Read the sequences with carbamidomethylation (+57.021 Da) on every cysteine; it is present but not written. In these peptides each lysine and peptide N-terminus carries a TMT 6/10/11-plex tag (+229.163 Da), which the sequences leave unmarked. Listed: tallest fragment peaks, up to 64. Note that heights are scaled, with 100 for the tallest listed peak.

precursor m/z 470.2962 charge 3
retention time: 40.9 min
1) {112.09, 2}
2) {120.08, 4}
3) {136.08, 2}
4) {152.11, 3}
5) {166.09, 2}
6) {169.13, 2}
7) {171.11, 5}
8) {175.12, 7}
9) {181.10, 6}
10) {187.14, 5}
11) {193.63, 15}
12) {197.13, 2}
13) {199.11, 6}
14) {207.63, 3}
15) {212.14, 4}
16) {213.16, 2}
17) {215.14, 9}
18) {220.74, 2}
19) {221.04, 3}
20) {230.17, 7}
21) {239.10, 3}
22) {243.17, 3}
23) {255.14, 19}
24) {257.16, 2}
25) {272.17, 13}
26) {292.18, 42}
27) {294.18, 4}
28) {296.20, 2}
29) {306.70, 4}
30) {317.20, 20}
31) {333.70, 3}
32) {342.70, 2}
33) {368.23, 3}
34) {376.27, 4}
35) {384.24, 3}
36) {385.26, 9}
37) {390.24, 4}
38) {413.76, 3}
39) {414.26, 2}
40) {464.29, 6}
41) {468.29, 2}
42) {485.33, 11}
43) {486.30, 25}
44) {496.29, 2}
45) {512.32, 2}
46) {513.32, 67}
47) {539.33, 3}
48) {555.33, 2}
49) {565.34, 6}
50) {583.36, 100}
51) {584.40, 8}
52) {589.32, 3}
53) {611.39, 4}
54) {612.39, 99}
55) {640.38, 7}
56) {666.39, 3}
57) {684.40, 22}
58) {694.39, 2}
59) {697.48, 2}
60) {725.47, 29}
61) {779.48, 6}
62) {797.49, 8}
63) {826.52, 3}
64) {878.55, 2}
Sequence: SPVVLTPTLPR, 99%
Modifications: only the fixed ones
Formula: C62[13C]4H114N15[15N]O17
Monoisotopic mass: 1407.8652 Da
Error: +1.1 ppm
Intensity explained: 86%
Bonds covered: 9 of 10
Order not shown by the fragments: P2-V3
Ion assignments:
112.09 imm. R-NH3
169.13 int(PV-CO)
171.11 int(TP-CO)
175.12 y1
181.10 int(TP-H2O)
187.14 int(LT-CO)
197.13 int(PV)
199.11 int(TP)
213.16 int(VL)
215.14 int(LT)
230.17 whole tag
255.14 y2-NH3
272.17 y2
292.18 y5^2
296.20 int(PVV)
317.20 b1
333.70 y6-H2O^2
342.70 y6^2
368.23 y3-NH3
385.26 y3
390.24 y7-H2O^2
464.29 p-H2O^3
468.29 y4-H2O
485.33 a3
486.30 y4
513.32 b3
565.34 y5-H2O
583.36 y5
584.40 a4
612.39 b4
666.39 y6-H2O
684.40 y6
697.48 a5
725.47 b5
779.48 y7-H2O
797.49 y7
826.52 b6
878.55 y8-H2O

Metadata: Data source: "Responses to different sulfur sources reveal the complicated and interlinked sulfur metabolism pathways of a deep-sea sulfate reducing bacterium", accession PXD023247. The sample material stems from Oceanidesulfovibrio marinus. Recorded for this sample: run type: fraction series; strain: CS1; material: cells. The digest was prepared with trypsin. These are HCD spectra acquired on Q Exactive Plus.